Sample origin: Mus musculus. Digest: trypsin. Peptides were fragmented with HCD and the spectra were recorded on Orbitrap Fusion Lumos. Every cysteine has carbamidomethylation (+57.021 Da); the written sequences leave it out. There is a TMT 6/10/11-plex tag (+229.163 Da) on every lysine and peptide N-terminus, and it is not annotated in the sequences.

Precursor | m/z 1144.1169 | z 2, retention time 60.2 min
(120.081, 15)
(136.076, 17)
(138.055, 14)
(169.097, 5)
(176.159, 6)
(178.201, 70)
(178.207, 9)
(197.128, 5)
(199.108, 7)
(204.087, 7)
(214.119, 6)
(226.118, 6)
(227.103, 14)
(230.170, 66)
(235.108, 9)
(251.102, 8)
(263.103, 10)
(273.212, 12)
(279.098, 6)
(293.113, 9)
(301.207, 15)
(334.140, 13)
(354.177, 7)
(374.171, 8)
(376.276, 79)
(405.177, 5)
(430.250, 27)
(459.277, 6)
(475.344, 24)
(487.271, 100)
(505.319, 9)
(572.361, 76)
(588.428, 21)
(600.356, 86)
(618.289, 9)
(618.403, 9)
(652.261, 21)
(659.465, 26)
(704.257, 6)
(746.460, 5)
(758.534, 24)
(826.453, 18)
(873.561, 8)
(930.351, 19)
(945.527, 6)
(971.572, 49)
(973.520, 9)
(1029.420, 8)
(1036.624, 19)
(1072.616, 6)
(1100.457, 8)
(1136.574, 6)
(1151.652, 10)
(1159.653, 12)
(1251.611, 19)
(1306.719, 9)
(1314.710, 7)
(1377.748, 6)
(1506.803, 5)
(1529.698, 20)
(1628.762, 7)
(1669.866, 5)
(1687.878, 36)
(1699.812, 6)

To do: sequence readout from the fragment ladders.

Precursor at m/z 1144.1169 and 2+, hence neutral mass 2286.219 Da.

y series, reading in from the C-terminus, initial value water plus a proton (19.018):
y1 376.276: +357.258 = K(+229.16)
y2 475.344: +99.068 = V
y3 588.428: +113.084 = L/I
y4 659.465: +71.037 = A
y5 758.534: +99.069 = V
y6 873.561: +115.027 = D
y7 1036.624: +163.063 = Y
y8 1151.652: +115.028 = D
y9 1314.710: +163.058 = Y
y ion 1687.878: +373.168 = a gap of unknown composition
Spacing between the final y ion and MH+: 599.35 = a gap of unknown composition

b ladder from the N-terminus, baseline proton = 1.007:
b1 301.207: +300.200 = A with the terminal +229.16
b2 430.250: +129.043 = E
b3 487.271: +57.021 = G
b4 600.356: +113.085 = L/I
b6 826.453: +226.097 = a gap consistent with E + P
b7 973.520: +147.067 = F
b8 1136.574: +163.054 = Y
b9 1251.611: +115.037 = D
b11 1529.698: +278.087 = a gap consistent with D + Y, or M + M(+15.99)
b12 1628.762: +99.064 = V
b13 1699.812: +71.050 = A
Last b ion to MH+ minus water: 569.40 = a gap of unknown composition

Together the steps give AEGL[226.097]FYDYDVALVK, with each open stretch written as its mass. Any L could be I.

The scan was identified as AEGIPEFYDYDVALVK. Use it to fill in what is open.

Gap 226.097 -> PE (226.095)
The peptide's calculated mass is 2286.219 Da.

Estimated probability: 99%
Ions assigned:
m/z 120.081: imm. F
m/z 136.076: imm. Y
m/z 199.108: PE-CO internal
m/z 227.103: PE internal
m/z 230.170: cleaved tag
m/z 251.102: YD-CO internal
m/z 273.212: a1
m/z 279.098: YD internal
m/z 301.207: b1
m/z 374.171: PEF internal
m/z 376.276: y1
m/z 430.250: b2
m/z 459.277: a3
m/z 475.344: y2
m/z 487.271: b3
m/z 572.361: a4
m/z 588.428: y3
m/z 600.356: b4
m/z 652.261: PEFYD internal
m/z 659.465: y4
m/z 758.534: y5
m/z 826.453: b6
m/z 873.561: y6
m/z 945.527: a7
m/z 973.520: b7
m/z 1036.624: y7
m/z 1136.574: b8
m/z 1151.652: y8
m/z 1251.611: b9
m/z 1314.710: y9
m/z 1529.698: b11
m/z 1628.762: b12
m/z 1669.866: y12-H2O
m/z 1687.878: y12
m/z 1699.812: b13